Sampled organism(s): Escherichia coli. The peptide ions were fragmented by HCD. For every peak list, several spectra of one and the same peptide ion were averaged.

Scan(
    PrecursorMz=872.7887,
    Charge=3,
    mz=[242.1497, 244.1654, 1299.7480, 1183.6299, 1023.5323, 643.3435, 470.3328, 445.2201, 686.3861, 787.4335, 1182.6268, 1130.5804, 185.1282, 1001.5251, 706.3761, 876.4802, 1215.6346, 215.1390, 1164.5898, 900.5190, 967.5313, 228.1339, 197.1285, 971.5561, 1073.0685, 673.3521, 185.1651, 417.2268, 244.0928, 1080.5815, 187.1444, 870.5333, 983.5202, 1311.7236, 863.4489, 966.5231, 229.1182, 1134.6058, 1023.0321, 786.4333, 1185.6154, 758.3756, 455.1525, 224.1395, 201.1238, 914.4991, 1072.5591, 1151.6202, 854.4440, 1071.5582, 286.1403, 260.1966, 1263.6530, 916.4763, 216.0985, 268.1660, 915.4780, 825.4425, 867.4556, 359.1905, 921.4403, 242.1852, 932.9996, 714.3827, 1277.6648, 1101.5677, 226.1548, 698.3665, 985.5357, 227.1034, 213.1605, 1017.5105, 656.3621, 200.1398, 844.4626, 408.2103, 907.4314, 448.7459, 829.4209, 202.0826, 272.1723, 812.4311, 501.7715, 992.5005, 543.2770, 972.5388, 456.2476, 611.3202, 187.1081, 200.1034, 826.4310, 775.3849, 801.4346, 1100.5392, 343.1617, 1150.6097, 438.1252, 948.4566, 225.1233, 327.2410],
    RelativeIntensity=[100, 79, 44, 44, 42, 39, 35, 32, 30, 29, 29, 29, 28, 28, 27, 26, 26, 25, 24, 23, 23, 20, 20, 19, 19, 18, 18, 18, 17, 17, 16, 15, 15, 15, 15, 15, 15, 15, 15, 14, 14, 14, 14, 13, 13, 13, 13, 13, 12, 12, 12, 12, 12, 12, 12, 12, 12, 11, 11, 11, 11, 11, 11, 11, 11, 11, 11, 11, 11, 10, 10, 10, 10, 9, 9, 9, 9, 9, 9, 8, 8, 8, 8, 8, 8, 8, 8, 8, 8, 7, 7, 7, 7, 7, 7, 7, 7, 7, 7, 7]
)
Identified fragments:
mz,ion
244.1654,y(2) +PK
359.1905,y(3) +D
673.3521,y(6) +SNL
786.4333,y(7) +L
914.4991,y(8) +Q
1001.5251,y(9) +S
1164.5898,y(10) +Y
1277.6648,y(11) +L
656.3621,b(6)
983.5202,b(10)
1073.0685,b(20)^2
226.1548,y(2)-H2O
228.1339,y(4)-NH3^2
448.7459,y(8)-H2O^2
268.1660,b(3)-H2O
907.4314,b(17)-NH3^2
Peptide: ATLKPE(+15.99)GQAALDQLYSQLSNLDPK
Reliability: 90%
Mods: oxidation on E6
Elemental formula: C114H186N30O40
Calculated monoisotopic mass: 2615.3443 Da
Matched intensity: 18%
Bond coverage: 11 of 23